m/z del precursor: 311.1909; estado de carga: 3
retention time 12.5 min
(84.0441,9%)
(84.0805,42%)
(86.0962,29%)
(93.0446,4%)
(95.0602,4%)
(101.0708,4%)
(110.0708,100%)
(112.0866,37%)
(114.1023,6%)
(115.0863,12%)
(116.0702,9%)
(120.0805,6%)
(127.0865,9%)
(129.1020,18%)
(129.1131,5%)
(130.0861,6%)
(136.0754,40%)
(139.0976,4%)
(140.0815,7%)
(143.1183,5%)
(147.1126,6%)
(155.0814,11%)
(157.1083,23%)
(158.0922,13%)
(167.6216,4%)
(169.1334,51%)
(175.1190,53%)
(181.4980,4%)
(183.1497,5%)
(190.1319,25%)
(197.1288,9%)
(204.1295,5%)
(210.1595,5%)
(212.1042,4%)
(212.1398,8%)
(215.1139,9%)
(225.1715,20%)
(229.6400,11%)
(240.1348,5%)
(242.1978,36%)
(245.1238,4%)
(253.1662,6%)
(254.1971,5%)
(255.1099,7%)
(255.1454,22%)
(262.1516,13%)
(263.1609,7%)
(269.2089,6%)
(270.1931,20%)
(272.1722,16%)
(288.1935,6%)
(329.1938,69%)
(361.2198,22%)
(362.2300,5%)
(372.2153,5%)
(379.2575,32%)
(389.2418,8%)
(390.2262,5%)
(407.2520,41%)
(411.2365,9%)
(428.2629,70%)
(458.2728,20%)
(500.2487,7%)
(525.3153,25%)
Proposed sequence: RIHPVGPR
Estimated confidence: firm
Chemical formula: C41H70N16O9; Precursor mass error: -0.3 ppm; Backbone bonds with an ion: 6 of 7; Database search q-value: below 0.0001; Species: Toxoplasma gondii; Precursor neutral mass: 930.551 Da; Residues whose order the peaks leave open: R1-I2
Peaks accounted for:
imm. H: 110.0708
y4: 428.2629
y3: 329.1938
y1: 175.1190
PV-CO internal: 169.1334
b3: 407.2520
imm. R-NH3: 112.0866
a2: 242.1978
a3: 379.2575
imm. L/I: 86.0962
y5: 525.3153
y1-H2O: 157.1083
y2-NH3: 255.1454
b2: 270.1931
y2: 272.1722
y1-NH3: 158.0922
GP internal: 155.0814
PV internal: 197.1288
b2-NH3++: 127.0865
y4-NH3: 411.2365
b3-H2O: 389.2418
y5++: 263.1609
b2-NH3: 253.1662
b3++: 204.1295
b3-NH3: 390.2262
a1: 129.1131

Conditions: Sample origin: Toxoplasma gondii ME49. Sample conditions: strain: ME49; extract: in-gel tryptic digest. Proteins were digested with trypsin. Spectra were acquired on Orbitrap Eclipse.